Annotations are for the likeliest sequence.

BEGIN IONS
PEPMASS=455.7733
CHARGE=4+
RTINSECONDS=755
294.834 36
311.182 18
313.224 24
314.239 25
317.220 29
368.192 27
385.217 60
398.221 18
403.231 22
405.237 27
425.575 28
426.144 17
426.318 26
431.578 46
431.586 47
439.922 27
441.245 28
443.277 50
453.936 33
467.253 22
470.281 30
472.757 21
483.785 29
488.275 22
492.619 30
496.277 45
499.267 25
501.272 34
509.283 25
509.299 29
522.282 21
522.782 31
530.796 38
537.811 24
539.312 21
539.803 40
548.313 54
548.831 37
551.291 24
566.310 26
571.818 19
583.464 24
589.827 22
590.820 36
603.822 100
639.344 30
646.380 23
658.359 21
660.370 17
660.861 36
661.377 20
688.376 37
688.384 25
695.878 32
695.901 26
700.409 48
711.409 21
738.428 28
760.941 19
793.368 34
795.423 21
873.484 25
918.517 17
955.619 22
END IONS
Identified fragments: 603.82 [b10²⁺], 385.22 [b3], 496.28 [b8²⁺], 539.80 [b9²⁺], 530.80 [b9-H2O²⁺], 695.88 [b12²⁺], 470.28 [int NRAK], 317.22 [y3], 368.19 [b3-NH3], 313.22 [int ALK], 522.28 [b4], 660.37 [b11²⁺]
Top candidate: RLDHNRAKSQIALKLG (prob. 0.99)
Calculated mass: 1819.0540 Da | Error: +5.5 ppm | Protein match: Malate dehydrogenase, cytoplasmic (Mdh1, P14152) | Residues: 157-172 | Taxon: Mus musculus | Precursor neutral mass: 1819.064 Da | Order taken from the database: R1-D3, N5-K8, K14-G16

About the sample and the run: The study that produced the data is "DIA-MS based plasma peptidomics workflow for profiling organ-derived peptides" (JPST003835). The origin of the sample is Mus musculus. The sample: material: kidney; extract: endogenous peptide extract. No protease digestion was performed before the peptides were measured. Run on timsTOF HT.